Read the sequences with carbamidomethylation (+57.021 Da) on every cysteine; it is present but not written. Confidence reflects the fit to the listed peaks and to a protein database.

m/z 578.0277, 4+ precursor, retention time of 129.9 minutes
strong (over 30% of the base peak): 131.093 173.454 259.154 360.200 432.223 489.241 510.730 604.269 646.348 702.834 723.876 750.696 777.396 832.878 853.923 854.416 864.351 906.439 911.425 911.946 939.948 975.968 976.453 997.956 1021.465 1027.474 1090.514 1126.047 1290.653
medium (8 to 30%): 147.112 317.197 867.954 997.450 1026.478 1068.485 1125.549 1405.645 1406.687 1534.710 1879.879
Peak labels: 147.112 [y1 +K], 131.093 [z1 +K], 259.154 [z2 +Q], 360.200 [z3 +T], 489.241 [z4 +E], 604.269 [z5 +D], 864.351 [z7 +ME], 510.730 [z8(2+) +R], 702.834 [z11(2+) +DIR], 832.878 [z13(2+) +ME], 939.948 [z15(2+) +LT], 997.450 [z16(2+) +D], 317.197 [c2 +WI], 432.223 [c3 +D], 646.348 [c5 +LT], 777.396 [c6 +M], 906.439 [c7 +E], 1021.465 [c8 +D], 1290.653 [c10 +IR], 723.876 [c11(2+) +R], 853.923 [c13(2+) +ME], 911.425 [c14(2+) +D], 975.968 [c15(2+) +E], 1026.478 [c16(2+) +T], 1090.514 [c17(2+) +Q], 1534.710 [z12+1], 1879.879 [z15+1], 997.956 [z16(2+) isotope]
Match: WIDLTMEDIRRMEDETQK, 0.99
Modifications: none
Formula: C97H157N27O34S2
Monoisotopic mass: 2308.0828 Da
Precursor mass error: -0.5 ppm
Intensity explained: 76%
Backbone bonds with an ion: 13 of 17
Measured neutral mass: 2308.082 Da
Residues whose order the peaks leave open: W1-I2, L4-T5, I9-R10, M12-E13

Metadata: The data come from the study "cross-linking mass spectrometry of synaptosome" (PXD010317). Species: Mus musculus. Recorded for this sample: run type: fraction series; strain: C57BL/6; material: hippocampus; extract: synaptosome fraction; treatment: DSSO cross-linking; fraction: SCX fraction 19. For digestion, trypsin was used. Data were collected with ETD fragmentation on LTQ Orbitrap Elite.